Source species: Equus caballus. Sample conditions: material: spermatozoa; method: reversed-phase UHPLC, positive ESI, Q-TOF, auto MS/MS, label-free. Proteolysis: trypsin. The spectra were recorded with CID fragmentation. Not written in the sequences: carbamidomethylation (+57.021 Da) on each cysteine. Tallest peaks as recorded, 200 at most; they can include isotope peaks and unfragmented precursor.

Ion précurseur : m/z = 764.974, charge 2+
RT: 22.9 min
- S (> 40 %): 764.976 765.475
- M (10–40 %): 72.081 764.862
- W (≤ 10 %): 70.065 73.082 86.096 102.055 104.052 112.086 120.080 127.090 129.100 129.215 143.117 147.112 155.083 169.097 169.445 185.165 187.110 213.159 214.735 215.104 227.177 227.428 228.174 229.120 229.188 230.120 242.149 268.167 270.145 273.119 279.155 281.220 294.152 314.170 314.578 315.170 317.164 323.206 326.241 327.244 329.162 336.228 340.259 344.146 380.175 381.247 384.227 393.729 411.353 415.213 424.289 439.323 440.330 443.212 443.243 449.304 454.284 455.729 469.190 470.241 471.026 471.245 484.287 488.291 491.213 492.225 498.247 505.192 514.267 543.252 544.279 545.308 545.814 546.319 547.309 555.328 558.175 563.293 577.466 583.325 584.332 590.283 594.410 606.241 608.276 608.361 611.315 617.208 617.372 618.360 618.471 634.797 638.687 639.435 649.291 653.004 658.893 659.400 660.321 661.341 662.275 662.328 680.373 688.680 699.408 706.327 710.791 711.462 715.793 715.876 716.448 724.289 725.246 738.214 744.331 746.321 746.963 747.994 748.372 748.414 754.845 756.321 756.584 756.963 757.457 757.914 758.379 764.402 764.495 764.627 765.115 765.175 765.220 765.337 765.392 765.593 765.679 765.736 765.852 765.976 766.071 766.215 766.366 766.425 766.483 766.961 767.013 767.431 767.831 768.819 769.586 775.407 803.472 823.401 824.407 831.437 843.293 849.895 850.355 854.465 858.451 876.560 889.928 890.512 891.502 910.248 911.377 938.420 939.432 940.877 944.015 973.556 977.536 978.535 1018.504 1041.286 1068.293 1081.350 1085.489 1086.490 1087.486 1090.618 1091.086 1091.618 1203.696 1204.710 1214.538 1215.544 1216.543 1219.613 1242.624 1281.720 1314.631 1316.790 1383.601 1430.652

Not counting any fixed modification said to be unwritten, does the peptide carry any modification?
Negative.

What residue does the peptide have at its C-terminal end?
Residue: lysine (K).

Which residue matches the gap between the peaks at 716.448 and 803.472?
The gap equals 87.024 and corresponds to serine (S), which has a residue mass of 87.032.

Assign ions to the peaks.
147.112 → y1 +K
617.372 → y5
716.448 → y6 +V
803.472 → y7 +S
890.512 → y8 +S
977.536 → y9 +S
1090.618 → y10 +L
1203.696 → y11 +L
1316.790 → y12 +L
658.893 → y12^2
213.159 → b2 +LV
326.241 → b3 +L
439.323 → b4 +L
639.435 → b6 +LS
129.100 → y1-18
699.408 → y6-17
393.729 → y7-17^2
185.165 → a2
764.976 → parent^2
340.259 → int LLL
72.081 → imm(V)
86.096 → imm(L/I)
112.086 → imm(R-17)
327.244 → b3 isotope
978.535 → y9 isotope
1091.618 → y10 isotope

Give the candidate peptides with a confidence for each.
LVLLLSSSVNSLRK (99%)

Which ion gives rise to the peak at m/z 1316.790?
Peak m/z 1316.790 -> y12: the last 12 residues (LLLSSSVNSLRK), charge 1+.

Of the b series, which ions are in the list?
b2, b3, b4 and b6.

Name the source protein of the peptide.
Dynein axonemal heavy chain 8 (DNAH8, F6XL90), residues 1217 to 1230.

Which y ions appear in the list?
y1, y5, y6, y7, y8, y9, y10, y11 and y12.